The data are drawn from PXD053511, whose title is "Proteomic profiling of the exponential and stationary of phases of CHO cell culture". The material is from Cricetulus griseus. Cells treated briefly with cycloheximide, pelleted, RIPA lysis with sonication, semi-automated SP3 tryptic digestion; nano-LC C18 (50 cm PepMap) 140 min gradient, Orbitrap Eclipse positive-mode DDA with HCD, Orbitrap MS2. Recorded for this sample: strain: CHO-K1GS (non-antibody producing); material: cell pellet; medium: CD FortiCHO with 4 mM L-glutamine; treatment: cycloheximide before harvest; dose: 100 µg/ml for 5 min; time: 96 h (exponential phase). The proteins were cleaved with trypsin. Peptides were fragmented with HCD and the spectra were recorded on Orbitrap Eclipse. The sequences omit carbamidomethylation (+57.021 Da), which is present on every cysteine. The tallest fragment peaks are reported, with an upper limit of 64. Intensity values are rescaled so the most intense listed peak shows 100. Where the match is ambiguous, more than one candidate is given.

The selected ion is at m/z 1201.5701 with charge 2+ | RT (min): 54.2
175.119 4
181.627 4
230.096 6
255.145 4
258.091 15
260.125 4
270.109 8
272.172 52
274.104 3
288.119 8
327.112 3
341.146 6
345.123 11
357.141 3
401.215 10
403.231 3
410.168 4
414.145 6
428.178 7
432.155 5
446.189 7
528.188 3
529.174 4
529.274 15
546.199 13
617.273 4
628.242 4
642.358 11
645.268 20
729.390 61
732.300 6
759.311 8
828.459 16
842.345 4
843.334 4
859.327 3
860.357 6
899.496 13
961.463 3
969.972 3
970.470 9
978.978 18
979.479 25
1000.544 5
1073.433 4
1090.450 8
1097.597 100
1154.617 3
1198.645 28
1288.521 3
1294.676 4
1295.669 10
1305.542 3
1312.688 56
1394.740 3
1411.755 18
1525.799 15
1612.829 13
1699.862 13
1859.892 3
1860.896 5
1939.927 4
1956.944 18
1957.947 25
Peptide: ADTASPCSSNVNTPTAVSLQEPR
ID confidence: 99%
Molecular formula: C97H160N30O39S; Calculated monoisotopic mass: 2401.1180 Da; Intensity explained: 90%; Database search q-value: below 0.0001; Protein: La-related protein 4 isoform X2 (Larp4, A0A9J7JC52); Residues: 591-613; Neutral mass: 2401.126 Da; Residues the ladder does not order: A1-T3, A4-S5
Fragment assignments: 1097.60 (y10), 729.39 (y6), 1312.69 (y12), 272.17 (y2), 1198.65 (y11), 1957.95 (y18 M+1), 979.48 (y18 2+ M+1), 645.27 (internal PCSSNV), 1956.94 (y18), 1411.76 (y13), 978.98 (y18 2+), 828.46 (y7), 258.09 (internal PC), 1525.80 (y14), 529.27 (y4), 1612.83 (y15), 899.50 (y8), 546.20 (internal PCSSN), 1699.86 (y16), 642.36 (y5), 345.12 (internal SPC), 1295.67 (y12-NH3), 401.22 (y3), 970.47 (y18-NH3 2+), 270.11 (b3-H2O), 288.12 (b3), 1090.45 (b11), 446.19 (b5), 428.18 (b5-H2O), 230.10 (internal PC-CO), 341.15 (b4-H2O), 432.16 (internal SPCS), 1000.54 (y9), 1860.90 (y17 M+1), 1294.68 (y12-H2O), 255.15 (y2-NH3), 1939.93 (y18-NH3), 175.12 (y1), 260.13 (a3), 969.97 (y18-H2O 2+), 327.11 (internal SPC-H2O), 1859.89 (y17), 859.33 (b9-H2O), 1288.52 (b13-NH3), 1305.54 (b13), 1394.74 (y13-NH3)